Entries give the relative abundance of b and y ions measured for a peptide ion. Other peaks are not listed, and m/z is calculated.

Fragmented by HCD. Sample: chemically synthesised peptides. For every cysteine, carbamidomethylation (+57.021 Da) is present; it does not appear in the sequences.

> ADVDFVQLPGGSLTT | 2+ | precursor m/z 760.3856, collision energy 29
120.066 5 <y1>; 187.071 4 <b2>; 221.113 20 <y2>; 286.140 6 <b3>;
401.167 12 <b4>; 478.251 1 <y5>; 535.272 1 <y6>; 548.235 23 <b5>;
632.325 100 <y7>; 647.304 14 <b6>; 745.409 24 <y8>; 775.362 9 <b7>;
873.468 4 <y9>; 888.446 17 <b8>; 972.536 1 <y10>; 1186.574 3 <b12>

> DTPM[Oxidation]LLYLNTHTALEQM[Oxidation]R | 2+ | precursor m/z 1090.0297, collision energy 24
981.992 100 <y16 2+>; 1032.516 67 <y17 2+>; 1216.574 67 <y10>; 1329.658 33 <y11>;
1492.721 33 <y12>

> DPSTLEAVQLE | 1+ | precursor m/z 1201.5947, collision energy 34
148.060 5 <y1>; 213.087 6 <b2>; 261.145 5 <y2>; 300.119 7 <b3>;
389.203 5 <y3>; 401.167 17 <b4>; 514.251 26 <b5>; 643.293 61 <b6>;
714.330 100 <b7>; 813.399 36 <b8>; 941.457 7 <b9>; 1054.542 3 <b10>

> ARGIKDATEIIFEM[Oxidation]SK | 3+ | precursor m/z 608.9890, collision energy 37
147.113 22 <y1>; 228.146 15 <b2>; 234.145 37 <y2>; 263.677 2 <b5 2+>;
285.167 13 <b3>; 321.190 37 <b6 2+>; 329.149 2 <y5 2+>; 356.709 27 <b7 2+>;
381.180 53 <y3>; 398.251 66 <b4>; 407.233 15 <b8 2+>; 471.754 43 <b9 2+>;
510.223 41 <y4>; 526.346 41 <b5>; 528.296 27 <b10 2+>; 557.278 4 <y9 2+>;
584.838 4 <b11 2+>; 641.373 89 <b6>; 650.310 2 <y11 2+>; 657.291 100 <y5>;
712.410 29 <b7>; 770.375 63 <y6>; 813.458 10 <b8>; 883.459 19 <y7>;
942.500 49 <b9>; 1012.502 8 <y8>; 1055.584 13 <b10>; 1113.550 2 <y9>;
1168.668 3 <b11>

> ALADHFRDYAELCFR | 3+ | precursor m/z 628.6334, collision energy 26
175.119 2 <y1>; 185.128 24 <b2>; 256.166 4 <b3>; 298.155 1 <y4 2+>;
322.187 1 <y2>; 371.193 3 <b4>; 406.214 2 <b7 2+>; 463.728 8 <b8 2+>;
482.218 5 <y3>; 508.251 4 <b5>; 545.259 7 <b9 2+>; 580.778 10 <b10 2+>;
595.302 8 <y4>; 615.290 7 <y9 2+>; 645.299 10 <b11 2+>; 655.320 2 <b6>;
688.824 17 <y10 2+>; 701.841 3 <b12 2+>; 724.345 8 <y5>; 757.354 29 <y11 2+>;
781.856 1 <b13 2+>; 795.382 6 <y6>; 814.867 27 <y12 2+>; 850.386 100 <y13 2+>;
906.928 5 <y14 2+>; 958.445 4 <y7>; 1073.472 1 <y8>

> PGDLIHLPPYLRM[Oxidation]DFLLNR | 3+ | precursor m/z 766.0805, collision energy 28
270.108 19 <b3>; 383.193 25 <b4>; 496.277 19 <b5>; 633.336 19 <b6>;
662.398 6 <y5>; 746.420 44 <b7>; 760.408 12 <b13 2+>; 775.911 100 <y12 2+>;
777.425 12 <y6>; 832.453 31 <y13 2+>; 900.983 62 <y14 2+>; 957.525 12 <y15 2+>

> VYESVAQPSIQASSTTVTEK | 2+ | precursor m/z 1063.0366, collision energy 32
147.113 3 <y1>; 263.139 27 <b2>; 276.155 2 <y2>; 377.203 14 <y3>;
392.182 15 <b3>; 476.271 4 <y4>; 479.214 12 <b4>; 577.319 7 <y5>;
578.282 4 <b5>; 649.319 6 <b6>; 674.851 3 <y13 2+>; 678.367 6 <y6>;
765.399 12 <y7>; 777.378 6 <b7>; 852.431 14 <y8>; 874.430 2 <b8>;
923.468 14 <y9>; 1051.527 14 <y10>; 1164.611 7 <y11>; 1251.643 6 <y12>;
1348.695 100 <y13>; 1476.754 5 <y14>; 1547.791 15 <y15>; 1548.754 7 <b15>;
1646.859 1 <y16>

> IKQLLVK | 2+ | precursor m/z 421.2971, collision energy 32
147.113 88 <y1>; 242.186 21 <b2>; 246.181 57 <y2>; 359.265 35 <y3>;
364.755 59 <y6 2+>; 370.245 25 <b3>; 472.349 31 <y4>; 483.329 30 <b4>;
596.413 13 <b5>; 600.408 100 <y5>; 695.481 3 <b6>; 728.503 83 <y6>

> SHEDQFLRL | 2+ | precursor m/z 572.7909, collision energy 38
132.102 2 <y1>; 225.098 100 <b2>; 288.203 9 <y2>; 354.141 12 <b3>;
401.287 4 <y3>; 469.168 5 <b4>; 529.275 19 <y8 2+>; 548.355 7 <y4>;
597.226 5 <b5>; 676.414 45 <y5>; 744.295 3 <b6>; 791.441 39 <y6>;
920.484 90 <y7>